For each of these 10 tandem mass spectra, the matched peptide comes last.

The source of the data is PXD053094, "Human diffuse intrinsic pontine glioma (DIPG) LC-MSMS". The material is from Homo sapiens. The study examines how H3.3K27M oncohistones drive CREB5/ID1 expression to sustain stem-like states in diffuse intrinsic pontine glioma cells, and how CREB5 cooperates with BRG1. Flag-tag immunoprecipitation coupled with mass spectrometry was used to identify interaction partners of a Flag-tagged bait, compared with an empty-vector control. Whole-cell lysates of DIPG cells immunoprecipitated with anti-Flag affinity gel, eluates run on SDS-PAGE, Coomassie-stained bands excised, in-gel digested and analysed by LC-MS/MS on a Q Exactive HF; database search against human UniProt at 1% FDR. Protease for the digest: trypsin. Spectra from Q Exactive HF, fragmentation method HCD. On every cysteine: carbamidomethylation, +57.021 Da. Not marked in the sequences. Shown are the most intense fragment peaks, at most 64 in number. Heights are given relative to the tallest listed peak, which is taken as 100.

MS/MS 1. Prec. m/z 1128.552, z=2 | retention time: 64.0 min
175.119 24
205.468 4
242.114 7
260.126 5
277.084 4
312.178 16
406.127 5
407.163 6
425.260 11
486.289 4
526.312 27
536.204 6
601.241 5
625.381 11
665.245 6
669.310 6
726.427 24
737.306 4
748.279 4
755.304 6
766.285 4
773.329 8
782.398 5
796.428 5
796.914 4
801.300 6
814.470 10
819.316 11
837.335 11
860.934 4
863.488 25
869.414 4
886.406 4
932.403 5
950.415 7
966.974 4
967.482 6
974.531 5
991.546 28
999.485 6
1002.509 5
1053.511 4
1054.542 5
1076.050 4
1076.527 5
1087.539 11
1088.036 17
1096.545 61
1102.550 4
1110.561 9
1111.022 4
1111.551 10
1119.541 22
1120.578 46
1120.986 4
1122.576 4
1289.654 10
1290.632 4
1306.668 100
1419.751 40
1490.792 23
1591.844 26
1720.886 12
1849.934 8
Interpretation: STAM[Oxidation]EETAIWEQHTVTLHR (prob. 0.90)
Ion assignments:
175.119  y1+
242.114  b3-H2O+
260.126  b3+
277.084  internal M[Oxidation]E
312.178  y2+
406.127  internal M[Oxidation]EE
407.163  b4+
425.260  y3+
526.312  y4+
536.204  b5+
625.381  y5+
665.245  b6+
726.427  y6+
748.279  b7-H2O+
766.285  b7+
773.329  b8-CH4SO+
796.428  y13++
819.316  b8-H2O+
837.335  b8+
860.934  y14++
863.488  y7+
932.403  b9-H2O+
950.415  b9+
974.531  y8-NH3+
991.546  y8+
1076.527  y18-NH3++
1096.545  precursor-CH4SO++
1119.541  precursor-H2O++
1120.578  y9+
1289.654  y10-NH3+
1306.668  y10+
1419.751  y11+
1490.792  y12+
1591.844  y13+
1720.886  y14+
1849.934  y15+

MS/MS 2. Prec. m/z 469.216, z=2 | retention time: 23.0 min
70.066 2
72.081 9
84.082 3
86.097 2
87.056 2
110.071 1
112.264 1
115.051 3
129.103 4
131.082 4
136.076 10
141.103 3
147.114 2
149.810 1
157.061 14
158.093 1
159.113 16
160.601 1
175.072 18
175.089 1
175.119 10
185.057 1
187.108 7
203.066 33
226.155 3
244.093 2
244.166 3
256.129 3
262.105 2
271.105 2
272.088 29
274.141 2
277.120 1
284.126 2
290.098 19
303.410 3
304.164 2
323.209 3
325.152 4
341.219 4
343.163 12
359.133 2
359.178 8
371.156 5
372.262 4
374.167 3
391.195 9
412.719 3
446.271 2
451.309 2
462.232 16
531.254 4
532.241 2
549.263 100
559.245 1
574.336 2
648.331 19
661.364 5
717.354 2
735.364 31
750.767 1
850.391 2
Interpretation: SDSVSASER (prob. 0.99)
Ion assignments:
72.081  imm(V)
158.093  y1-NH3+
159.113  internal SV-CO
175.072  a2+
175.119  y1+
185.057  b2-H2O+
187.108  internal SV
203.066  b2+
256.129  internal SVS-H2O
262.105  a3+
272.088  b3-H2O+
274.141  internal SVS
290.098  b3+
304.164  y2+
359.178  y7-H2O++
371.156  b4-H2O+
374.167  y3-NH3+
391.195  y3+
462.232  y4+
531.254  y5-H2O+
532.241  y5-NH3+
549.263  y5+
648.331  y6+
717.354  y7-H2O+
735.364  y7+
850.391  y8+

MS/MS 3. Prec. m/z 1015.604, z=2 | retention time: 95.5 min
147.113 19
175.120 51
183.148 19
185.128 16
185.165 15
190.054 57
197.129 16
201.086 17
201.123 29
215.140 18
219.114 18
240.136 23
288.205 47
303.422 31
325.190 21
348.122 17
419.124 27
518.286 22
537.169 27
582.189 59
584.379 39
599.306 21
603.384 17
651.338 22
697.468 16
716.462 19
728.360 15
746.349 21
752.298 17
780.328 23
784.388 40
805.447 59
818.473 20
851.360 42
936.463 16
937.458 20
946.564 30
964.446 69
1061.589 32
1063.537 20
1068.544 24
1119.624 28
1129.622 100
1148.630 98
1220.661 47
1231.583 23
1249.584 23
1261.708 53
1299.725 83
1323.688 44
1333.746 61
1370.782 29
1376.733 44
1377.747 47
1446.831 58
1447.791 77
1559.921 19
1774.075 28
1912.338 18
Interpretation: KQTLILLTNLLQEEFVK (prob. 0.90)
Ion assignments:
147.113  y1+
240.136  b2-NH3+
584.379  b5+
651.338  y5+
697.468  b6+
1119.624  y9+
1220.661  y10+
1333.746  y11+
1446.831  y12+
1559.921  y13+
1774.075  y15+

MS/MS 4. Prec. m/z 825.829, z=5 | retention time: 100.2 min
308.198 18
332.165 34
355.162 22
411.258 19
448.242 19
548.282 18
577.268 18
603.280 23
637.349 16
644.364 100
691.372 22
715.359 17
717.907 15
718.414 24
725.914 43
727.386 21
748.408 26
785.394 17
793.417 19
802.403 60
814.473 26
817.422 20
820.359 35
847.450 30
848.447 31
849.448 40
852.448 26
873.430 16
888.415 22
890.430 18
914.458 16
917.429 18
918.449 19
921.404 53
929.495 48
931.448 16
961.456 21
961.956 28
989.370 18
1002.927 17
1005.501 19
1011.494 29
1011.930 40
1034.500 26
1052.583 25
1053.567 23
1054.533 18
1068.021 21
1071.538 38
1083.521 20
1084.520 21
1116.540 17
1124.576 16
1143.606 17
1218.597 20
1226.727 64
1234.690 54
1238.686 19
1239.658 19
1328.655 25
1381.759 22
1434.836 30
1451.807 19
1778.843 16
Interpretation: SMILEDLESALAEHAPAPQEVNSELPPLTIDGIPVSVDK (prob. 0.90)
Ion assignments:
308.198  internal LPP
332.165  b3+
355.162  internal PQE
448.242  y4+
644.364  y6+
725.914  y14++
802.403  b7+
814.473  y8+
929.495  y9+
931.448  b8+
1116.540  b21++

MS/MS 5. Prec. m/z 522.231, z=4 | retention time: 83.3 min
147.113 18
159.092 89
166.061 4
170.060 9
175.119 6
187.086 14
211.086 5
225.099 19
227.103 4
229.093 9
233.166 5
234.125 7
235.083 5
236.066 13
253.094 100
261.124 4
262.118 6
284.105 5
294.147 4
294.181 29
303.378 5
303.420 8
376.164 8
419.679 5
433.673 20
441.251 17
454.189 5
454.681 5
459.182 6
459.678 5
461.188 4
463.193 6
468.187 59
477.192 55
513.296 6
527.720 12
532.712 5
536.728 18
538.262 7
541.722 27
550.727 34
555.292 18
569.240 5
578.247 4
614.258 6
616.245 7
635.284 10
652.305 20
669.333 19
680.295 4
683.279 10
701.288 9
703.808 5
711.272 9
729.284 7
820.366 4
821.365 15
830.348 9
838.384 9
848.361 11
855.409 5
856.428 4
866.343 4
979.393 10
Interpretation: DHPESYHSFMWNNFFK (prob. 0.99)
Ion assignments:
147.113  y1+
159.092  imm(W)
225.099  a2+
227.103  internal PE
229.093  internal NN
234.125  internal NF-CO
235.083  b2-H2O+
253.094  b2+
262.118  internal NF
294.181  y2+
376.164  internal NNF
433.673  b7++
441.251  y3+
468.187  b8-H2O++
477.192  b8++
538.262  y4-NH3+
541.722  b9-H2O++
550.727  b9++
555.292  y4+
614.258  internal PESYH
616.245  b10++
652.305  y5-NH3+
669.333  y5+
701.288  a6+
711.272  b6-H2O+
729.284  b6+
838.384  y6-NH3+
855.409  y6+
866.343  b7+

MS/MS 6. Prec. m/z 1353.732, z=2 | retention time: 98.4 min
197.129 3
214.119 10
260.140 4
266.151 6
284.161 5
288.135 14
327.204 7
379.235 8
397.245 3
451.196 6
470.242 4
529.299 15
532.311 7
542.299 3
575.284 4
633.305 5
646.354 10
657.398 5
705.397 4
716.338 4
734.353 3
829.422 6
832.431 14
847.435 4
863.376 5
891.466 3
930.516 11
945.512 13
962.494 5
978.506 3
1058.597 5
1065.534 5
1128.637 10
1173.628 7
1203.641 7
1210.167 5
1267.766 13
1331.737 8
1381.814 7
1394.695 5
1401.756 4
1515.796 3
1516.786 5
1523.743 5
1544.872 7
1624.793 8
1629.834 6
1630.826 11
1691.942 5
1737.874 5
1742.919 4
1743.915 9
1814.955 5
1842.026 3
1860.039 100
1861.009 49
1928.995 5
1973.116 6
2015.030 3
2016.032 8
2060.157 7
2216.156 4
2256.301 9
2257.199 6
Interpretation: TWYPVSIPAFYNPVTSLLKPVGEK (prob. 0.90)
Ion assignments:
197.129  internal PV
260.140  a2+
266.151  internal PVS-H2O
284.161  internal PVS
288.135  b2+
397.245  internal PVSI
451.196  b3+
529.299  y5+
657.398  y6+
716.338  b6-H2O+
734.353  b6+
829.422  b7-H2O+
847.435  b7+
930.516  y17++
1128.637  y21++
1210.167  y22++
1267.766  y12+
1381.814  y13+
1544.872  y14+
1691.942  y15+
1842.026  y17-H2O+
1860.039  y17+
1973.116  y18+
2060.157  y19+
2257.199  b20-H2O+

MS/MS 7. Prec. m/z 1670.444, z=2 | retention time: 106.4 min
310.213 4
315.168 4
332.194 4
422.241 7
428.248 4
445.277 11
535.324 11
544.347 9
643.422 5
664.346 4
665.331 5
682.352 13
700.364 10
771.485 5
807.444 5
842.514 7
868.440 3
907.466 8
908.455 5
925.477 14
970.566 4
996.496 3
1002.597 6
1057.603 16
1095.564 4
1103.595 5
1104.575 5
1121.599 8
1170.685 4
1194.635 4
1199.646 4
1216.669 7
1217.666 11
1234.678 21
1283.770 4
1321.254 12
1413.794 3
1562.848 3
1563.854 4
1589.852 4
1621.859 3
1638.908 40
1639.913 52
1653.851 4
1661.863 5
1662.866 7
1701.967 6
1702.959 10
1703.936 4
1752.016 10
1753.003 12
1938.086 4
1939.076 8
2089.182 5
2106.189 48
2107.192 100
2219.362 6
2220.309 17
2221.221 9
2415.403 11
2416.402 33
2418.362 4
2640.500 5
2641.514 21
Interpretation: GSGLLGSQPQPVIPASVIPEELISQAQVVLQGK (prob. 0.99)
Ion assignments:
310.213  internal PVI
315.168  b4+
332.194  y3+
422.241  internal PQPV
428.248  b5+
445.277  y4+
535.324  internal PQPVI
544.347  y5+
643.422  y6+
682.352  b8-H2O+
700.364  b8+
771.485  y7+
842.514  y8+
907.466  b10-H2O+
908.455  b10-NH3+
925.477  b10+
970.566  y9+
1057.603  y10+
1103.595  b12-H2O+
1104.575  b12-NH3+
1121.599  b12+
1170.685  y11+
1216.669  b13-H2O+
1217.666  b13-NH3+
1234.678  b13+
1283.770  y12+
1638.908  y15+
1639.913  y15+ isotope
1701.967  b18+
1702.959  b18+ isotope
1752.016  y16+
1938.086  y18+
1939.076  y18+ isotope
2089.182  y20-NH3+
2106.189  y20+
2107.192  y20+ isotope
2415.403  y23+
2640.500  y25+

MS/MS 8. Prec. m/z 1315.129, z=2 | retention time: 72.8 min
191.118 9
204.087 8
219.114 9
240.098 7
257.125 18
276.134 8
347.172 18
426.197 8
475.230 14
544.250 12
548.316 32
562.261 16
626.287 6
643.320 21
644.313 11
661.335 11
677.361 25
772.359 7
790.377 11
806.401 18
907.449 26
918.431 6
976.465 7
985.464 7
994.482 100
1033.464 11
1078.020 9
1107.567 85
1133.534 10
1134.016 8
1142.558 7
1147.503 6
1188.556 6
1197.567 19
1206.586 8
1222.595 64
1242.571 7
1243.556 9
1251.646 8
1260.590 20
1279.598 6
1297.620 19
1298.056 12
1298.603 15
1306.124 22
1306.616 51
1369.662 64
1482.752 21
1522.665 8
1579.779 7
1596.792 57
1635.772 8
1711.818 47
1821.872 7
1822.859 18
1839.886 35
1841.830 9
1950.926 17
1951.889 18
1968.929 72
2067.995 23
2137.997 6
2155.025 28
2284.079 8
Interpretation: AFQQSVEQDNLFDISTEEGSTKR (prob. 0.99)
Ion assignments:
191.118  a2+
219.114  b2+
257.125  internal QQ
276.134  internal FQ
347.172  b3+
475.230  b4+
544.250  b5-H2O+
548.316  y5+
562.261  b5+
643.320  b6-H2O+
644.313  b6-NH3+
661.335  b6+
677.361  y6+
772.359  b7-H2O+
790.377  b7+
806.401  y7+
907.449  y8+
918.431  b8+
976.465  y9-H2O+
994.482  y9+
1033.464  b9+
1078.020  y19++
1107.567  y10+
1133.534  y20-NH3++
1147.503  b10+
1197.567  y21-NH3++
1222.595  y11+
1242.571  b11-H2O+
1243.556  b11-NH3+
1260.590  b11+
1279.598  y22++
1306.124  precursor-H2O++
1306.616  precursor-NH3++
1369.662  y12+
1482.752  y13+
1579.779  y14-NH3+
1596.792  y14+
1635.772  b14+
1711.818  y15+
1821.872  y16-H2O+
1822.859  y16-NH3+
1839.886  y16+
1950.926  y17-H2O+
1951.889  y17-NH3+
1968.929  y17+
2067.995  y18+
2137.997  y19-NH3+
2155.025  y19+

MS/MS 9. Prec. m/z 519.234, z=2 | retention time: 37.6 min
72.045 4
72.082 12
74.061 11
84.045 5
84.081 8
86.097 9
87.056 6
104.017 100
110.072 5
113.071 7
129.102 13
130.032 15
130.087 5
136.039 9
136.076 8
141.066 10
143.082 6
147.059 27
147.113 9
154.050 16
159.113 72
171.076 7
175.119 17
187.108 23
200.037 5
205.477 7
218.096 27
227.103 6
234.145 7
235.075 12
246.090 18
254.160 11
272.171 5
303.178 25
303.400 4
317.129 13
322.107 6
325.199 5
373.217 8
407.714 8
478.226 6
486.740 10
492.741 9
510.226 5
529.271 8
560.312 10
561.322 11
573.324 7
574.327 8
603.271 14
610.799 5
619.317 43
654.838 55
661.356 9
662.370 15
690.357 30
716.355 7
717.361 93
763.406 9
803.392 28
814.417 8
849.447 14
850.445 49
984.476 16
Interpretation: SM[Oxidation]SIDDTPR (prob. 0.90)
Ion assignments:
74.061  imm(T)
86.097  imm(L/I)
171.076  b2-CH4SO+
175.119  y1+
235.075  b2+
254.160  y2-H2O+
272.171  y2+
322.107  b3+
373.217  y3+
510.226  precursor-H2O++
603.271  y5+
716.355  y6+
803.392  y7+

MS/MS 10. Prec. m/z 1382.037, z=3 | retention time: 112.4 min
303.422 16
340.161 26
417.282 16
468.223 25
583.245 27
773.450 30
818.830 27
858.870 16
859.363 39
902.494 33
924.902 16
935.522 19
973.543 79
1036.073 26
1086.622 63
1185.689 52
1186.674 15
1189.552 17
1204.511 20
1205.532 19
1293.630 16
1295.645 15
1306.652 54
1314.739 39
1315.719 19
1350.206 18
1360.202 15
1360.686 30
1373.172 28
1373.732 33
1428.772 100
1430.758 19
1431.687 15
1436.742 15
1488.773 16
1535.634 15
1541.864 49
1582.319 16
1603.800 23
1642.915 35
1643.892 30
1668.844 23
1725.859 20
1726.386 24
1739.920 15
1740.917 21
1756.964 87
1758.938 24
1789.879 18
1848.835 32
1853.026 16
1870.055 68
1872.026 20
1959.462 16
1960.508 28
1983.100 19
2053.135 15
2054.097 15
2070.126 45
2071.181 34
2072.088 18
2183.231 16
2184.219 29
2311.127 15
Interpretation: NLPGGQQNSSWNFSEDTVISILNTINEVIAENLEAAKK (prob. 0.90)
Ion assignments:
340.161  internal PGGQ
417.282  y4+
468.223  internal PGGQQ
773.450  y7+
902.494  y8+
935.522  y17++
973.543  y9+
1086.622  y10+
1185.689  y11+
1314.739  y12+
1428.772  y13+
1541.864  y14+
1642.915  y15+
1739.920  y16-NH3+
1740.917  y16-NH3+ isotope
1756.964  y16+
1853.026  y17-NH3+
1870.055  y17+
1983.100  y18+
2053.135  y19-NH3+
2070.126  y19+
2183.231  y20+
2184.219  y20+ isotope